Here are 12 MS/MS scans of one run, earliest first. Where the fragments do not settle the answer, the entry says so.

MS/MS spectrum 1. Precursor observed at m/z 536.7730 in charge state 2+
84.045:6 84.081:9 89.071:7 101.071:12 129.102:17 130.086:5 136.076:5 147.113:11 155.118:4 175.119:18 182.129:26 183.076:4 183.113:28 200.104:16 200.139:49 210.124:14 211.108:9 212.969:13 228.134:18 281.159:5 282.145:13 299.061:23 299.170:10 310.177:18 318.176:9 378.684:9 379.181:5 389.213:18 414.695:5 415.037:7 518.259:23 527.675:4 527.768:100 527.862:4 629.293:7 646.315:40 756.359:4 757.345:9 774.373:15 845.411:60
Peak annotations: 175.119: y1 +R, 318.176: y2 +E(me), 389.213: y3 +A, 518.259: y4 +E, 646.315: y5 +Q, 774.373: y6 +Q, 845.411: y7 +A, 228.134: b2 +QV, 299.170: b3 +A, 629.293: y5-NH3, 756.359: y6-H2O, 757.345: y6-NH3, 378.684: y6-H2O^2+, 379.181: y6-NH3^2+, 414.695: y7-NH3^2+, 210.124: b2-H2O, 211.108: b2-NH3, 281.159: b3-H2O, 282.145: b3-NH3, 101.071: a1, 200.139: a2, 527.768: parent-H2O^2+, 200.104: internal AQ, 84.045: immonium E-H2O
ID: QVAQQEAE(me)R, fairly confident, 90%
Modifications: methylation on E8
Observed mass: 1071.531 Da

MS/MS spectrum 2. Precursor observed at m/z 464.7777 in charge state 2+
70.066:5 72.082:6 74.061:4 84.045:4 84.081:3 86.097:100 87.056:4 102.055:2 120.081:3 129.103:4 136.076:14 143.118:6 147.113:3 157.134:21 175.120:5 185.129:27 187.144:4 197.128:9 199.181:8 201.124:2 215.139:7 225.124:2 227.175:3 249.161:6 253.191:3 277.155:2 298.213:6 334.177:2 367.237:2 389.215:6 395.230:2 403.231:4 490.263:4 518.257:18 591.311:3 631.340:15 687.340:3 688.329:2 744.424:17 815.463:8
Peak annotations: 175.120: y1 +R, 389.215: y3 +E(me)A, 518.257: y4 +E, 631.340: y5 +L, 744.424: y6 +L, 815.463: y7 +A, 185.129: b2 +IA, 298.213: b3 +L, 157.134: a2, 199.181: internal LL-CO, 227.175: internal LL, 84.045: immonium E-H2O, 86.097: immonium L/I, 102.055: immonium E
ID: IALLEE(me)AR, fairly confident, 85%
Modifications: methylation on E6
Observed mass: 927.541 Da

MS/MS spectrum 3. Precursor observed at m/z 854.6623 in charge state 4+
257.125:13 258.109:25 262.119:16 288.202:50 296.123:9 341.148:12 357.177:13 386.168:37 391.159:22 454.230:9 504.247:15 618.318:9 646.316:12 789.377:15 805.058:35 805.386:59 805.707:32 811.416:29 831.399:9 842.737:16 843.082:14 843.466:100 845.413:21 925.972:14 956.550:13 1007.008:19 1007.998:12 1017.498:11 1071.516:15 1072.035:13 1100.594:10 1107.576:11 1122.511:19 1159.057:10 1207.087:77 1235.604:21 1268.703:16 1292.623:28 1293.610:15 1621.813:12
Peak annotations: 288.202: y2 +LR, 789.377: y7, 1017.498: y9 +EV, 1621.813: y14, 811.416: y14^2+, 1007.008: y17^2+ +YVE, 1071.516: y18^2+ +E, 1207.087: y20^2+ +PC(pam), 805.058: y20^3+, 842.737: y21^3+ +L, 257.125: b3 +GAQ, 386.168: b4 +E, 646.316: b6 +IF, 618.318: a6, 357.177: internal NEL, 391.159: internal FNE, 454.230: internal NELP, 504.247: internal EIFN, 805.386: y20^3+ 13C
ID: GAQEIFNELPC(pam)EYVEPHELKEVSQNGDLR at M+1, fairly confident, 85%
Modifications: propionamide on C11
Observed mass: 3414.620 Da (M+1 peak)

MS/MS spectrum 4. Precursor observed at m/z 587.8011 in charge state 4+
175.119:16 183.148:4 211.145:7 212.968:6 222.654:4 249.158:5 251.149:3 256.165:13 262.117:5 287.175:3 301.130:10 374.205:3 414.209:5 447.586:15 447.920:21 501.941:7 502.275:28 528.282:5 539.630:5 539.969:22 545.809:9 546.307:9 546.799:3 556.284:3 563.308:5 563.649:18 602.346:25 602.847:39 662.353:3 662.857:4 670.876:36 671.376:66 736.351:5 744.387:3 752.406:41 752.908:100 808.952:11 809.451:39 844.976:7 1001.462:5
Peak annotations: none
ID: none found
Observed mass: 2347.175 Da

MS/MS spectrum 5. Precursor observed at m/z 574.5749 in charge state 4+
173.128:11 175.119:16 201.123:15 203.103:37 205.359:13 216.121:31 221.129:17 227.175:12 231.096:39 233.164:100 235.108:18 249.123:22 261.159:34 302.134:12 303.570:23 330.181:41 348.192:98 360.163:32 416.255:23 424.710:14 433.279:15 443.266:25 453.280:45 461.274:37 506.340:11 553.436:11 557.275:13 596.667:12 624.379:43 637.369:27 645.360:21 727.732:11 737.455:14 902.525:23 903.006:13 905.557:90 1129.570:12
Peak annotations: 624.379: y5, 737.455: y6 +I, 905.557: y8 +PA, 453.280: y8^2+, 902.525: y16^2+, 727.732: y19^3+ +FTE, 261.159: b2 +IF, 233.164: a2, 302.134: internal TEA
ID: IFTEALEKLESQPAIHQVLK at M+1, fairly confident, 90%
Modifications: none
Observed mass: 2294.270 Da (M+1 peak)

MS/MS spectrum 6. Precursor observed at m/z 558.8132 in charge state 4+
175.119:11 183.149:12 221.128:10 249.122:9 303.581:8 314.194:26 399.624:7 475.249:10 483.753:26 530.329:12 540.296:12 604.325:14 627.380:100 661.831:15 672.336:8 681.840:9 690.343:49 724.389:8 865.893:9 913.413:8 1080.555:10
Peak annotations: 175.119: y1 +R, 530.329: y4 +LEI, 627.380: y5 +P, 314.194: y5^2+, 483.753: b8^2+, 540.296: b9^2+ +L, 604.325: b10^2+ +Q, 661.831: b11^2+ +D, 690.343: b12^2+ +G, 681.840: b12-NH3^2+
ID: HERVQ(deam)TLTLQDGLIPLEIR, leaning, 80%
Observed mass: 2231.224 Da

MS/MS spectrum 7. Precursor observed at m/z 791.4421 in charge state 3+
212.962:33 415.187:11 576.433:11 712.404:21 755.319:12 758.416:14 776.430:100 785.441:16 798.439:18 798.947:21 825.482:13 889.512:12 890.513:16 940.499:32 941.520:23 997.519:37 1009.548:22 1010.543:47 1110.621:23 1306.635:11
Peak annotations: 776.430: y7, 889.512: y8 +I, 712.404: b6, 825.482: b7 +L, 940.499: b8 +D, 997.519: b9 +G, 1110.621: b10 +I, 758.416: y7-H2O, 890.513: y8 13C
ID: IRAEELLDGIQDKIPSFQGLK at M+2, fairly confident, 90%
Modifications: none
Observed mass: 2371.304 Da (M+2 peak)

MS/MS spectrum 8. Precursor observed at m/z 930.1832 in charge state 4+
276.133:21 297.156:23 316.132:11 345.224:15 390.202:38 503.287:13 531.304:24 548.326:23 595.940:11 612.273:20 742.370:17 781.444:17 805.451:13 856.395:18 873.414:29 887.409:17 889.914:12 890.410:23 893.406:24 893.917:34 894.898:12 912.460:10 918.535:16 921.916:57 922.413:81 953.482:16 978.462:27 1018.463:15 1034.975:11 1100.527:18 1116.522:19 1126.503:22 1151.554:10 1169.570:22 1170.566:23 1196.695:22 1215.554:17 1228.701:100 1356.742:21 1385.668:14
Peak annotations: 345.224: y3 +VAR, 531.304: y4 +W, 781.444: y6 +HL, 953.482: y8 +GD, 1100.527: y9 +M(ox), 1215.554: y10 +D, 1385.668: y12 +GI, 893.406: y15^2+ +PC(pam)E, 595.940: y15^3+, 921.916: y16^2+ +G, 978.462: y17^2+ +I, 1116.522: y19^2+ +FQ(deam), 742.370: b8, 873.414: b9 +M, 1169.570: b12 +PAQ, 889.914: y16-CH4SO^2+, 856.395: b9-NH3, 1151.554: b12-H2O, 297.156: internal PAQ, 390.202: internal FQ(deam)I, 890.410: y16-CH4SO^2+ 13C, 922.413: y16^2+ 13C, 1170.566: b12 13C
ID: IGGTNAEVMPAQWEFQ(deam)IGPC(pam)EGIDM(ox)GDHLWVAR at M+2, tentative, 45%; alternatively IGGTNAEVMPAQWEFQIGPC(pam)EGIDM(ox)GDHLWVAR at M+3, tentative, 40%
The 1 Da shift has two readings: isotope or deamidation.
Observed mass: 3716.704 Da (M+2 peak)

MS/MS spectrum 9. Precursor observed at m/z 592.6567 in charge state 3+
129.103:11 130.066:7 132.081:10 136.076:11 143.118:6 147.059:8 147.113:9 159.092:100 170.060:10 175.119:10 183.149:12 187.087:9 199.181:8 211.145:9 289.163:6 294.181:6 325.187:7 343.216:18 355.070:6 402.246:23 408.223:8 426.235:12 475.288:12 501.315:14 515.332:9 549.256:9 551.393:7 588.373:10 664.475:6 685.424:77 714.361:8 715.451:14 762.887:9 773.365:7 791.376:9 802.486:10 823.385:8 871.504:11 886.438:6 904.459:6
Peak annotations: 147.113: y1 +K, 475.288: y4 +NTL, 588.373: y5 +I, 685.424: y6 +P, 343.216: y6^2+, 871.504: y7 +W, 791.376: b7, 904.459: b8 +L, 129.103: y1-H2O, 773.365: b7-H2O, 183.149: internal PL-CO, 211.145: internal PL, 325.187: internal PIN, 426.235: internal PINT, 159.092: immonium W
ID: FTC(pam)PLTGLWPINTLK at M+1, fairly confident, 90%
Modifications: propionamide on C3
Observed mass: 1774.948 Da (M+1 peak)

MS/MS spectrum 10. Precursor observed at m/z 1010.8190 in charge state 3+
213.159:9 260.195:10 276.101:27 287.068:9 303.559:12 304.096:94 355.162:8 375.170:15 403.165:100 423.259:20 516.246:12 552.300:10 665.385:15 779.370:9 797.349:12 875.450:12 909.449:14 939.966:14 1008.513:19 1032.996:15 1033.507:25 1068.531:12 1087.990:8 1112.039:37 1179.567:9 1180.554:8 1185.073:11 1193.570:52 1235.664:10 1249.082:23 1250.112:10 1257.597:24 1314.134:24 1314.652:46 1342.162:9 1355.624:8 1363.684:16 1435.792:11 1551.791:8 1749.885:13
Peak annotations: 260.195: y2 +LK, 423.259: y3 +Y, 552.300: y4 +E, 665.385: y5 +I, 909.449: y7 +ED, 1008.513: y8 +V, 1235.664: y10 +KV, 1435.792: y12 +AE, 1749.885: y15 +AQD, 875.450: y15^2+, 939.966: y16^2+ +E, 1032.996: y17^2+ +W, 1068.531: y18^2+ +A, 1112.039: y19^2+ +S, 1193.570: y20^2+ +Y, 1257.597: y21^2+ +Q, 1314.134: y22^2+ +L, 1363.684: y23^2+ +V, 304.096: b2 +C(pam)E, 403.165: b3 +V, 516.246: b4 +L, 1185.073: y20-NH3^2+, 1249.082: y21-NH3^2+, 276.101: a2, 375.170: a3, 213.159: internal VL, 1033.507: y17^2+ 13C
ID: C(pam)EVLQYSAWEAQDAEKVVEDIEYLK at M+1, confident, 99%
Modifications: propionamide on C1
Observed mass: 3029.435 Da (M+1 peak)

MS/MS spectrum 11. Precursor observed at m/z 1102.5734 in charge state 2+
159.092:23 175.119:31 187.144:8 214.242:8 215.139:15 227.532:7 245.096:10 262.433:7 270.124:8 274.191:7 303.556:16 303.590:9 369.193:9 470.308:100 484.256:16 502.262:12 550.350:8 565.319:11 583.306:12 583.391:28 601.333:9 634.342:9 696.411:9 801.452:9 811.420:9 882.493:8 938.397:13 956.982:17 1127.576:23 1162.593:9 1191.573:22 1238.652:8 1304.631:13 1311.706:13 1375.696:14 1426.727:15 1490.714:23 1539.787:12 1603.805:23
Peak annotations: 175.119: y1 +R, 274.191: y2 +V, 470.308: y4 +PV, 583.391: y5 +L, 801.452: y6 +W(diox), 1191.573: y9 +DQM(ox), 1375.696: y11 +AI, 1490.714: y12 +D, 1603.805: y13 +L, 215.139: b2 +TL, 502.262: b4 +WT, 601.333: b5 +V, 1127.576: y9-CH4SO, 1311.706: y11-CH4SO, 1426.727: y12-CH4SO, 484.256: b4-H2O, 696.411: b6-H2O, 811.420: b7-H2O, 1238.652: b11-H2O, 187.144: a2, 159.092: immonium W
ID: TLWTVLDAIDQM(ox)W(diox)LPVVR, fairly confident, 90%
Modifications: oxidation on M12 and dioxidation on W13
Observed mass: 2203.132 Da

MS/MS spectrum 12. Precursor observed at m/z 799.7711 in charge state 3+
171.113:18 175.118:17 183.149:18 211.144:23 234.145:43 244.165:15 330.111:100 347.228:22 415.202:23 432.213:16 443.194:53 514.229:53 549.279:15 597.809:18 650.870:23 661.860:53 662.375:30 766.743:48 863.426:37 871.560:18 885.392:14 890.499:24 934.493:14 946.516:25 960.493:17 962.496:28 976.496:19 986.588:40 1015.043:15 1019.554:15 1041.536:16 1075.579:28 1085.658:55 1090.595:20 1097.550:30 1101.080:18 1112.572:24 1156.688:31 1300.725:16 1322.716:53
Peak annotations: none
ID: not identified
Observed mass: 2396.291 Da

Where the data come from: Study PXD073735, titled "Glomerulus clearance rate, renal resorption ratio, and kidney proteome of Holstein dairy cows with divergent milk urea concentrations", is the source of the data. This sample is of Bos taurus origin. The sample: strain: German Holstein; material: kidney cortex and medulla; medium: total mixed ration, 15% crude protein. Protein cleavage by trypsin. Acquisition instrument: Q Exactive HF.